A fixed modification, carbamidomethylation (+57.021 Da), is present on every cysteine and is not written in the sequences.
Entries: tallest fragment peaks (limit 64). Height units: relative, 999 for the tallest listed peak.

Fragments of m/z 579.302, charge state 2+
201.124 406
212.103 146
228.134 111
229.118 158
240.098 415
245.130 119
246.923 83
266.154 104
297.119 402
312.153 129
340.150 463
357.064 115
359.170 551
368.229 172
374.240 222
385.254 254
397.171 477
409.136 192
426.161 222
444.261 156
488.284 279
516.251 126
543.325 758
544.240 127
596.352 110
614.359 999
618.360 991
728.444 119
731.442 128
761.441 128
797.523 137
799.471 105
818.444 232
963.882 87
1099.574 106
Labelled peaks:
| m/z | ion |
|---|---|
| 385.254 | y3 +PIR |
| 543.325 | y5 +GT |
| 614.359 | y6 +A |
| 818.444 | y8 +GF |
| 340.150 | b3 +[Gln->pyro-Glu]-QDL |
| 397.171 | b4 +G |
| 544.240 | b5 +F |
| 368.229 | y3-NH3 |
| 596.352 | y6-H2O |
| 312.153 | a3 |
| 201.124 | int. DL-CO |
| 229.118 | int. DL |
Call: [Gln->pyro-Glu]-QDLGFAGTPIR
Certainty: confident, 99%
Modified residues: cyclisation to pyroglutamate on the N-terminus; Cleavages seen: 5 of 10; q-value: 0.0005; Neutral mass: 1156.589 Da; Stretches of unproven order: Q1-L3, G7-T8, P9-R11

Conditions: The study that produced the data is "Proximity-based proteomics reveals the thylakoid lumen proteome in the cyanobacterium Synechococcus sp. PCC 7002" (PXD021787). The study's record names Synechococcus sp. and Picosynechococcus sp. PCC 7002. Experimental condition: strain: PCC 7002; material: cells; medium: A+ medium, 37 °C, continuous light; treatment: biotin-phenol 2.5 mM 30 min then H2O2 10 mM 1 min (APEX2 labelling); extract: streptavidin enrichment of biotinylated proteins, on-bead trypsin digest. Cleavage enzyme: trypsin. MS used: Q Exactive HF-X. Where isotope peaks gave a fragment's charge, it was converted to its singly charged m/z.